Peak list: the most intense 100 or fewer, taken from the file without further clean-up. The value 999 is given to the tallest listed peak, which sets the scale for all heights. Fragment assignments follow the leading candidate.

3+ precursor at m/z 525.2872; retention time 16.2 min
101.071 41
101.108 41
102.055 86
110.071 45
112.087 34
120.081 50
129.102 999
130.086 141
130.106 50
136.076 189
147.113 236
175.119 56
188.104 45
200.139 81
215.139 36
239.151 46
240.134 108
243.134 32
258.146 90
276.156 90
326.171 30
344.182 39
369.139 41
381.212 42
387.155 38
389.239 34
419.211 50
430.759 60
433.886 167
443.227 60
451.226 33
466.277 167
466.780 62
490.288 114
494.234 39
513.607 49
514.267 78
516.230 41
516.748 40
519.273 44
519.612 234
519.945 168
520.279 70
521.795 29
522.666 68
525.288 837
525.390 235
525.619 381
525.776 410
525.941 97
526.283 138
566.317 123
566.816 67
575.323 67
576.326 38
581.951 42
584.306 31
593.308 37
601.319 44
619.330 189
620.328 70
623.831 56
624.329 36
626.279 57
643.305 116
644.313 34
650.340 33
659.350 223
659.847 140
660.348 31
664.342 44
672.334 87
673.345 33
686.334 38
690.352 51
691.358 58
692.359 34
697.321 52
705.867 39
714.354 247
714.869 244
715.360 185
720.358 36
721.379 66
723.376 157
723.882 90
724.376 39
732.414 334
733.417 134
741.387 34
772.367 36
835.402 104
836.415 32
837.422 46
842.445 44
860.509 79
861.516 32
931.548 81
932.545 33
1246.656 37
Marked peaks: 147.11 is y(1), 276.16 is y(2), 389.24 is y(3), 490.29 is y(4), 619.33 is y(5), 732.41 is y(6), 860.51 is y(7), 430.76 is y(7)++, 931.55 is y(8), 466.28 is y(8)++, 566.32 is y(10)++, 1246.66 is y(11), 623.83 is y(11)++, 659.35 is y(12)++, 723.38 is y(13)++, 443.23 is b(4), 514.27 is b(5), 643.31 is b(6), 842.45 is b(8), 593.31 is b(11)++, 129.10 is y(1)-H2O, 130.09 is y(1)-NH3, 258.15 is y(2)-H2O, 601.32 is y(5)-H2O, 521.80 is y(9)-H2O++, 650.34 is y(12)-H2O++, 714.87 is y(13)-NH3++, 239.15 is b(2)-H2O, 240.13 is b(2)-NH3, 120.08 is b(2)-H2O++, 626.28 is b(6)-NH3, 697.32 is b(7)-NH3, 584.31 is b(11)-H2O++, 705.87 is b(13)-NH3++, 101.11 is a(1), 519.61 is parent-NH3+++, 525.29 is parent+++, 200.14 is AK internal, 215.14 is TL internal, 243.13 is IE internal, 326.17 is IET-H2O internal, 344.18 is IET internal, 387.16 is ADAE internal, 101.07 is Q immonium, 102.06 is E immonium, 130.11 is y(1)-H2O isotope, 466.78 is y(8)++ isotope, 519.95 is parent-NH3+++ isotope, 520.28 is parent-NH3+++ 2nd isotope, 525.62 is parent+++ isotope, 566.82 is y(10)++ isotope, 620.33 is y(5) isotope, 624.33 is y(11)++ isotope, 644.31 is b(6) isotope, 659.85 is y(12)++ isotope, 660.35 is y(12)++ 2nd isotope, 723.88 is y(13)++ isotope, 733.42 is y(6) isotope, 861.52 is y(7) isotope, 932.55 is y(8) isotope
ID: KQADAEAKIETLEK - 99%
Mods: none
Matched intensity: 69%
From protein: Valine--tRNA ligase (valS, F0RAM1)
Protein's organism: Cellulophaga lytica

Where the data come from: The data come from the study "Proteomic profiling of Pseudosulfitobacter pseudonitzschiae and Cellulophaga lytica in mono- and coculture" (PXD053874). The study's record names Cellulophaga lytica and Pseudosulfitobacter pseudonitzschiae. Sample conditions: material: cells from agar colonies; medium: RMAR agar (1.2% agar). Proteolysis was carried out with trypsin. Acquired on Orbitrap Exploris 480 with HCD.